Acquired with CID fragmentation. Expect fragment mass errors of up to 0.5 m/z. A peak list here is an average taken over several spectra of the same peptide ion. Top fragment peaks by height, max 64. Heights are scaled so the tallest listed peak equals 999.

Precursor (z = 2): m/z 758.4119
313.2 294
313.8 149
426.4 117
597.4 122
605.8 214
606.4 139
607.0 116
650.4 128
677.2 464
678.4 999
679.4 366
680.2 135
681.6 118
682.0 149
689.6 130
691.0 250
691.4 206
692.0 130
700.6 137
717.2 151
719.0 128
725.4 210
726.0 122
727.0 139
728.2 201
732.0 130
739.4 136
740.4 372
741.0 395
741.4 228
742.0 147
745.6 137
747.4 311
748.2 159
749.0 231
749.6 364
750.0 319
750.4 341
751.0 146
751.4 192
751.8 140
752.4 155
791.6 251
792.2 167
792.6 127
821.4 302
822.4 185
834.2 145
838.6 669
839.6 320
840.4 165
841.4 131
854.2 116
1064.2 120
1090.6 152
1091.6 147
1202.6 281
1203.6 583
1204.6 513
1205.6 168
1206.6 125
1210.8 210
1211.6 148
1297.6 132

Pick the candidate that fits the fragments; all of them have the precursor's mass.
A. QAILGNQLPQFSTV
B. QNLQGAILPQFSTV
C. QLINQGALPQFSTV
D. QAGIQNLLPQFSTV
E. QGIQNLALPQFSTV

A.

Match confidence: 95%
Assignments: 678.4 -> y6, 838.6 -> b8, 1203.6 -> y11, 1204.6 -> y11+i, 679.4 -> y6+i, 749.6 -> precursor-H2O²⁺, 839.6 -> b8+i, 313.2 -> b3, 791.6 -> y7, 1210.8 -> b11, 725.4 -> b7, 1090.6 -> y10, 1297.6 -> b12, 597.4 -> b6, 426.4 -> b4